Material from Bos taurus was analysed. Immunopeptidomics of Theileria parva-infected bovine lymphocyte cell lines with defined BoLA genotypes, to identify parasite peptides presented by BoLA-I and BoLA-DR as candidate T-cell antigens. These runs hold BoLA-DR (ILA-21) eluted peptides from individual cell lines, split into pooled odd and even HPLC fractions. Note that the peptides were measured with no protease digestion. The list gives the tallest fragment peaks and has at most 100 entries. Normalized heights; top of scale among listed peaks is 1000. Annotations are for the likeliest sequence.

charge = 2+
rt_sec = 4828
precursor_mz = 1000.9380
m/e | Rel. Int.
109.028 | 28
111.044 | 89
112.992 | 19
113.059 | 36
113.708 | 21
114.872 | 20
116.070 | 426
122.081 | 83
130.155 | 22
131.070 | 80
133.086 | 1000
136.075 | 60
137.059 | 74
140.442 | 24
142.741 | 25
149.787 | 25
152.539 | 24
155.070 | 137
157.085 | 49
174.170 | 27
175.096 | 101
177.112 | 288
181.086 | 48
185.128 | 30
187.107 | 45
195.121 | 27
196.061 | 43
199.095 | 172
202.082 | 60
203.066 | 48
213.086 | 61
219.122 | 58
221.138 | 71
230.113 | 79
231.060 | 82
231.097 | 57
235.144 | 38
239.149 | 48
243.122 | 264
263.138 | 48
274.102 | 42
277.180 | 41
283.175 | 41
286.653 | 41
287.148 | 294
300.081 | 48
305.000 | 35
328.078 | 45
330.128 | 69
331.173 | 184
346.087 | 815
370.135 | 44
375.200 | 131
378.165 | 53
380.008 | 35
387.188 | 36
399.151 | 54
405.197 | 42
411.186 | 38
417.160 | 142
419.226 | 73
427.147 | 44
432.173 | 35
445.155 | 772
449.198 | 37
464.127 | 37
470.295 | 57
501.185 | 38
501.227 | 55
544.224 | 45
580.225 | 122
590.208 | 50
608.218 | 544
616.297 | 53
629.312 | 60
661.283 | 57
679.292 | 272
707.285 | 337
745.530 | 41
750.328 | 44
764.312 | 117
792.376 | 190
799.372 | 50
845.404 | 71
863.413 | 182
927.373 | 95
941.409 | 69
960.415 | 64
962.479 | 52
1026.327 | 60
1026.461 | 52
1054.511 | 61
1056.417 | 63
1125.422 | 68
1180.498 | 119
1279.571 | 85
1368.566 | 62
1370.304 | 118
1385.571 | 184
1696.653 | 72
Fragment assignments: 116.070 y1 +P; 230.113 y2 +N; 432.173 y4 +DS; 616.297 y6 +LA; 231.060 b2 +DD; 346.087 b3 +D; 445.155 b4 +V; 608.218 b5 +Y; 707.285 b6 +V; 764.312 b7 +G; 927.373 b8 +Y; 1056.417 b9 +E; 1385.571 b12 +SLE; 213.086 y2-NH3; 328.078 b3-H2O; 427.147 b4-H2O; 590.208 b5-H2O; 1125.422 b10-H2O; 203.066 a2; 417.160 a4; 580.225 a5; 679.292 a6; 274.102 internal ADS; 330.128 internal DDV; 378.165 internal DVY; 387.188 internal LADS; 419.226 internal VYVG; 136.075 imm. Y
Candidates, best first:
1) DDDVYVGYESLELADSNP, 0.99
Chemical formula: C86H125N19O36
Monoisotopic mass: 1999.8535 Da
Bonds covered: 12 of 17
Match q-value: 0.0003
Protein: Heat shock 70 kDa protein 13 (HSPA13, Q2TBX4)
Observed mass: 1999.861 Da
Residues whose order the peaks leave open: S10-E12, L13-A14, D15-S16